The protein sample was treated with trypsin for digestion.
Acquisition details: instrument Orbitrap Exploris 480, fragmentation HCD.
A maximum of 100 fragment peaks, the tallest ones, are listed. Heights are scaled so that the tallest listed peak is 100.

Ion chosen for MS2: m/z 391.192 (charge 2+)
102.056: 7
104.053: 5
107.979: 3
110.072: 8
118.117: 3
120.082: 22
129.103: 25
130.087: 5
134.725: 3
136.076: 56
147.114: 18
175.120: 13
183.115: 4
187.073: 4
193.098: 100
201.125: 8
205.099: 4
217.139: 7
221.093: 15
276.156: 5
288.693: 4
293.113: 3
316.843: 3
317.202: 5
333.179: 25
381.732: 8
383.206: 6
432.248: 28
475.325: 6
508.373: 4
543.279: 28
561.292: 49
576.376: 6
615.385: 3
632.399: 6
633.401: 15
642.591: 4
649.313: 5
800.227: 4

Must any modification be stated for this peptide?
No modifications to list.

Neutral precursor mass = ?
By the relation M = (m/z − 1.00728) × 2, M is 780.369 Da.

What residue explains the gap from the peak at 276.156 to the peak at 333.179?
For a gap of 57.023, the match is glycine (G), with residue mass 57.021.

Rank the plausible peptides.
GYEVGEK (very strong, 99%)

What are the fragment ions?
147.114: y1, 276.156: y2, 333.179: y3, 432.248: y4, 561.292: y5, 221.093: b2, 129.103: y1-H2O, 130.087: y1-NH3, 543.279: y5-H2O, 193.098: a2, 187.073: GE internal, 293.113: YE internal, 102.056: immonium E, 136.076: immonium Y